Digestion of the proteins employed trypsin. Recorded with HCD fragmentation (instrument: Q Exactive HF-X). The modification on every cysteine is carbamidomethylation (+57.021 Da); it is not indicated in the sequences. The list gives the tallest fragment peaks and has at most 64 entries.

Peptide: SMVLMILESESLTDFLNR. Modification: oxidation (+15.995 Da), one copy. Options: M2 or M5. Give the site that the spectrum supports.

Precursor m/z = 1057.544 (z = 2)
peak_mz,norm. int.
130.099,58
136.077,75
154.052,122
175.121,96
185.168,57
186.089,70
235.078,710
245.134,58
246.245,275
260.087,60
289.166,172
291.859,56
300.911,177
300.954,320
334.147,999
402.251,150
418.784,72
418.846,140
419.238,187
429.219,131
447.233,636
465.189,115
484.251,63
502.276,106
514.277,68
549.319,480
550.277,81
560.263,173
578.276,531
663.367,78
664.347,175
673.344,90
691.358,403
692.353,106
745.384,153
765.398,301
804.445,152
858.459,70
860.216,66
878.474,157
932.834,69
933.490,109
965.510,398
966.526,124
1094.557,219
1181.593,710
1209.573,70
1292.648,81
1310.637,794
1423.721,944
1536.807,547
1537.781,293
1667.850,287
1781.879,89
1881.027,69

The site that agrees with b2 at 235.078, b3 at 334.147 and b4 at 447.233 is M2 and not M5. Result: site M2, SM(ox)VLMILESESLTDFLNR.

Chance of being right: 0.99
Peak identities:
y1: 175.121
b2: 235.078
LM internal: 245.134
y2: 289.166
b3: 334.147
y3: 402.251
a4: 419.238
b4-H2O: 429.219
b4: 447.233
b5-CH4SO: 514.277
y4: 549.319
a5: 550.277
b5-H2O: 560.263
b5: 578.276
a6: 663.367
y5: 664.347
b6-H2O: 673.344
b6: 691.358
y6: 765.398
b7: 804.445
y7: 878.474
b8: 933.490
y8: 965.510
y9: 1094.557
y10: 1181.593
y11: 1310.637
y12: 1423.721
y13: 1536.807
y14: 1667.850